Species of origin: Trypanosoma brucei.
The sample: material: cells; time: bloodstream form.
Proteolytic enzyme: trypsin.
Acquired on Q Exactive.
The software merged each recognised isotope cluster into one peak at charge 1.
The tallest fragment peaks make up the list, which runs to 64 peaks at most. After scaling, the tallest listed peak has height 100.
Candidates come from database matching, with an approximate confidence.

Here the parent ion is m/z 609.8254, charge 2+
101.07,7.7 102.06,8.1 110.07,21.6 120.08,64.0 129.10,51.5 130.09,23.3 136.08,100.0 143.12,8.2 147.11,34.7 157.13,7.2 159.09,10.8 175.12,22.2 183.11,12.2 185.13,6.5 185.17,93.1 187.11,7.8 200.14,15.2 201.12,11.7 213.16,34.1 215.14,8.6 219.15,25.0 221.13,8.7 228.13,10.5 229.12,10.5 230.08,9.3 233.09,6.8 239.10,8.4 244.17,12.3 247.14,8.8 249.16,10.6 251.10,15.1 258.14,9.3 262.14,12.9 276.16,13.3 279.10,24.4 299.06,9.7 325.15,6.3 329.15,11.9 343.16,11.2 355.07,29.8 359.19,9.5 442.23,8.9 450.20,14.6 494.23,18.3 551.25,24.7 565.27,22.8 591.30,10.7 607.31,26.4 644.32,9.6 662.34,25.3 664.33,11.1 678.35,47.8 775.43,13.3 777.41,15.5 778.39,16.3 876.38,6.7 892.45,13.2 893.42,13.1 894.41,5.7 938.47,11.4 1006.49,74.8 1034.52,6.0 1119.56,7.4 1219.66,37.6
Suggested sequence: VLNDVLASMEK
Reliability: 0.99
Competing matches: none in contention
PTMs: none; Formula: C52H91N13O18S; Theoretical neutral mass: 1217.6326 Da; Explained intensity: 39%; Bonds covered: 9 of 10; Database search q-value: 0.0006; Protein: Intraflagellar transport protein 122 homolog (Tb10.70.1660, Q38B65); Protein positions: 1229-1239; Species: Trypanosoma brucei; Order not fixed by the main ion series: S8-M9
Assigned peaks:
- y1, 147.11
- y2, 276.16
- y4, 494.23
- y5, 565.27
- y6, 678.35
- y8, 892.45
- y9, 1006.49
- y10, 1119.56
- b2, 213.16
- b4, 442.23
- y1-18, 129.10
- y1-17, 130.09
- y2-18, 258.14
- a2, 185.17
- int NDV, 329.15
- int LND, 343.16
- E immonium, 102.06